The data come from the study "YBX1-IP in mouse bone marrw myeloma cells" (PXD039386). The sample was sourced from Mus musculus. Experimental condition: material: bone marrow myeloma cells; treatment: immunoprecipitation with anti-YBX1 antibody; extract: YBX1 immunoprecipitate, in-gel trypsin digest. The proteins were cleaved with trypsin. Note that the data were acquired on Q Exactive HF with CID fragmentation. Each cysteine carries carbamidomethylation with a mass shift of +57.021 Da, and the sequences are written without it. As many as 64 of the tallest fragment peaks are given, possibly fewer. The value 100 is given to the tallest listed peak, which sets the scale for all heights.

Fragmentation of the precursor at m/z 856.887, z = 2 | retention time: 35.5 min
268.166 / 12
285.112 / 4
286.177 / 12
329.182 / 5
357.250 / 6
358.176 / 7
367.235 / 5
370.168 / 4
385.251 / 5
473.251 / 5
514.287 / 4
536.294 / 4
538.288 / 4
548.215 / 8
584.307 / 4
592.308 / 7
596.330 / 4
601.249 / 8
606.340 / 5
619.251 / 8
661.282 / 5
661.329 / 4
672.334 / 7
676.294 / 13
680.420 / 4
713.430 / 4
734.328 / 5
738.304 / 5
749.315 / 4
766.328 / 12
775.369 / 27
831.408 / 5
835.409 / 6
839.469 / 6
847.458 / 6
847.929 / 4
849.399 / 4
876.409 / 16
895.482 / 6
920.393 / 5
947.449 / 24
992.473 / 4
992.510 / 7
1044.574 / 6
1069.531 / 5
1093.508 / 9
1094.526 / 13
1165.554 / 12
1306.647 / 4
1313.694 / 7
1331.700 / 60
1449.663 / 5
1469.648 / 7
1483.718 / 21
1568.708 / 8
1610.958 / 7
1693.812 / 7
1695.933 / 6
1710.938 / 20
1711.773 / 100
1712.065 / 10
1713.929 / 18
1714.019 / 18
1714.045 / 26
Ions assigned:
m/z 370.168: b5-H2O
m/z 548.215: b6
m/z 601.249: b7-H2O
m/z 619.251: b7
m/z 676.294: y5
m/z 766.328: b8
m/z 775.369: y6
m/z 876.409: y7
m/z 920.393: b10-H2O
m/z 947.449: y8
m/z 1094.526: y9
m/z 1165.554: y10
m/z 1469.648: y13
m/z 1568.708: y14
Plausible peptides:
1) SGVGSCAFATVEDYLH (confidence 0.99)
Chemical formula: C74H109N19O26S
Calculated monoisotopic mass: 1711.7512 Da
Share of listed intensity explained: 24%
Backbone bonds with an ion: 8 of 15
Protein's organism: Mus musculus
Neutral mass: 1711.759 Da
Order taken from the database: S1-G2, G4-C6, E12-H16